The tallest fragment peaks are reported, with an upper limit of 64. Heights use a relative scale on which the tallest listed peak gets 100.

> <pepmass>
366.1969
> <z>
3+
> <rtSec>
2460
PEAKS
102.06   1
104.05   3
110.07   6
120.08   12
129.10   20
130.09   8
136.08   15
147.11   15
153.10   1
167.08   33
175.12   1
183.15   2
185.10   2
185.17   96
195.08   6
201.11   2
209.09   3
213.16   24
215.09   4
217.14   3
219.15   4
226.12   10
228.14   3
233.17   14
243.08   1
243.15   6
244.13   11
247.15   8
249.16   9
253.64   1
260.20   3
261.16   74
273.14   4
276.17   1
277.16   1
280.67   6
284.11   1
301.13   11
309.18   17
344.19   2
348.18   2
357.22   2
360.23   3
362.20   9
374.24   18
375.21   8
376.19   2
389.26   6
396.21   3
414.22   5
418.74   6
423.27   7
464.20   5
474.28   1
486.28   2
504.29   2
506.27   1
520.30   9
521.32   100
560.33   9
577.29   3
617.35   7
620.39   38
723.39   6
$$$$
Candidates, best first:
* EMLYHYLK	0.90
PTMs: none
Calculated mass: 1095.5423 Da
Precursor error: +24.2 ppm
Intensity explained: 17%
Bond coverage: 6 of 7
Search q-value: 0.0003
Protein match: DNA gyrase subunit A (gyrA, A0A2X0Q2P5)
Species: Brochothrix thermosphacta
Order taken from the database: E1-M2
Fragment assignments:
a(1) 102.06
immonium M 104.05
immonium H 110.07
y(1)-H2O 129.10
y(1)-NH3 130.09
immonium Y 136.08
y(1) 147.11
b(2)-H2O 243.08
y(2) 260.20
y(4)(2+) 280.67
y(5)(2+) 362.20
y(6)(2+) 418.74
y(3) 423.27
y(4) 560.33
y(5) 723.39

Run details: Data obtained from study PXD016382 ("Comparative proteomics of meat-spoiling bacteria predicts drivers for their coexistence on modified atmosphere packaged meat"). Experimental condition: material: bacterial cells; medium: meat simulation medium; time: exponential growth phase. The proteins had been digested by trypsin. Data were collected with HCD fragmentation on Q Exactive HF-X.